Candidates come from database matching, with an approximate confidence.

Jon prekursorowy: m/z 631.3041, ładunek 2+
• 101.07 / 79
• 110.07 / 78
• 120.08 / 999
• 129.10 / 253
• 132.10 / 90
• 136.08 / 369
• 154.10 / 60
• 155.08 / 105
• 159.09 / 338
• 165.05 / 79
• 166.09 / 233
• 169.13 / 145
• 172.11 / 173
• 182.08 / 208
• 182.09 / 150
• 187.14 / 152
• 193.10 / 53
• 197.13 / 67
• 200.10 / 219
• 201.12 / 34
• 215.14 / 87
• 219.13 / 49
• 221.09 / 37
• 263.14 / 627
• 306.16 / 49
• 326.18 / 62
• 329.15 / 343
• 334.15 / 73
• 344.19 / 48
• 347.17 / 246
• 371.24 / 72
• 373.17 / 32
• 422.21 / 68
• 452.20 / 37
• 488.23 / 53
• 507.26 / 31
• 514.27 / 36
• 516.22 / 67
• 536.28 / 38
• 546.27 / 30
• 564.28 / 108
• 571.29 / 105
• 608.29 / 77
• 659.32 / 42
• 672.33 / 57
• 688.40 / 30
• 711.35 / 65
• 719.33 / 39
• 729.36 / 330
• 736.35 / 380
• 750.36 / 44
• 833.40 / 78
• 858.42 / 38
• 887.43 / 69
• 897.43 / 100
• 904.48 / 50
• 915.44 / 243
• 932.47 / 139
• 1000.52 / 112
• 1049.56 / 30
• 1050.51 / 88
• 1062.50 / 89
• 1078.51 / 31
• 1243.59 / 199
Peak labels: 101.07 a(1), 120.08 immonium F, 136.08 immonium Y, 159.09 immonium W, 166.09 y(1), 172.11 a(2), 182.09 b(2)-H2O, 193.10 int GY-CO, 200.10 b(2), 221.09 int GY, 306.16 int FW-CO, 329.15 y(2), 334.15 int FW, 344.19 int GTGK, 347.17 b(3), 514.27 y(4), 516.22 b(4)-NH3, 571.29 y(5), 672.33 y(6), 711.35 y(7)-H2O, 729.36 y(7), 858.42 b(8)-H2O, 897.43 y(8)-H2O, 915.44 y(8), 1062.50 y(9), 1078.51 b(10)-H2O
Call: QAFWGTGKGYF (0.99)
Molecular formula: C62H80N14O15
Monoisotopic mass: 1260.5928 Da
Error: +0.7 ppm
Explained intensity: 54%
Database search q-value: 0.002
Protein: Nucleoporin p54 (NUP54, Q7Z3B4)
Species: Homo sapiens
Order not shown by the fragments: Q1-A2, K8-G9

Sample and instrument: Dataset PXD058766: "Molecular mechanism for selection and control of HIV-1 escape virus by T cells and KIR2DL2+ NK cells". Species in the dataset: Homo sapiens and Human immunodeficiency virus 1. A protease was not used on the sample before the peptides were measured. What were the spectra measured on? Q Exactive HF.